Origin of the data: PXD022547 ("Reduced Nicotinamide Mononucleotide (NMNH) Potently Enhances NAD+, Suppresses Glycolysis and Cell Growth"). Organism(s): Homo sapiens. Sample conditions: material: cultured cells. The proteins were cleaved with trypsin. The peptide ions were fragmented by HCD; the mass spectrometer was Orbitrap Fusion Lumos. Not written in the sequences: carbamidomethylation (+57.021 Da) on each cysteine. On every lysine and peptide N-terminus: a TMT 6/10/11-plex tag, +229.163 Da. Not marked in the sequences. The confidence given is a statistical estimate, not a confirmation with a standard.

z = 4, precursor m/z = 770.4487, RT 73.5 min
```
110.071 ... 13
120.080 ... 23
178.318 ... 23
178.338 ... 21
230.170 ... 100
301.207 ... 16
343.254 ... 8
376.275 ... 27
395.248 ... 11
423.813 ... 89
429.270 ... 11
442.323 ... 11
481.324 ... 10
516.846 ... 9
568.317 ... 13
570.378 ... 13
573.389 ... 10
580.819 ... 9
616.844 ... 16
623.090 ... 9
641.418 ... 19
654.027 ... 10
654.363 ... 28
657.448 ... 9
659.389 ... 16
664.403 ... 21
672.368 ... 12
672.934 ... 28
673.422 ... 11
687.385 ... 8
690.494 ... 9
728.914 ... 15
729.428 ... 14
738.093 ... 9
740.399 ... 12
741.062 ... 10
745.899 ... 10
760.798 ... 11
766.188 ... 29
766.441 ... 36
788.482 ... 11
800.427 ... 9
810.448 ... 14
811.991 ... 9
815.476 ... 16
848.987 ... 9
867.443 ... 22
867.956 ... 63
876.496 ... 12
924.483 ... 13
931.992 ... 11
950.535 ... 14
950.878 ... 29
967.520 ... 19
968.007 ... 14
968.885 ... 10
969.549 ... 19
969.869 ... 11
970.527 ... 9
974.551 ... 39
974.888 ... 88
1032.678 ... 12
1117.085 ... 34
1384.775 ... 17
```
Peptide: AQGWQGLKEYDQALADLKK, probability 99%
PTMs: only the fixed ones
Calculated monoisotopic mass: 3077.7685 Da
Mass error: -0.9 ppm
Share of listed intensity explained: 50%
Bonds covered: 15 of 18
Protein match: Peptidyl-prolyl cis-trans isomerase D (PPID, Q08752)
Interpreted peaks: intact tag at 230.17; b1 at 301.21; y1 at 376.28; y3(2+) at 423.81; b2 at 429.27; y4(2+) at 481.32; y5(2+) at 516.85; y6(2+) at 573.39; b4-H2O at 654.36; b8(2+) at 664.40; b4 at 672.37; y8(2+) at 672.93; b9(2+) at 728.91; parent-NH3(4+) at 766.19; parent-NH3(4+) iso1 at 766.44; b5 at 800.43; b10(2+) at 810.45; y10(2+) at 811.99; b11(2+) at 867.96; y11(2+) at 876.50; b12(2+) at 931.99; b13(2+) at 967.52; b7 at 970.53; y5 at 1032.68; b16(2+) at 1117.09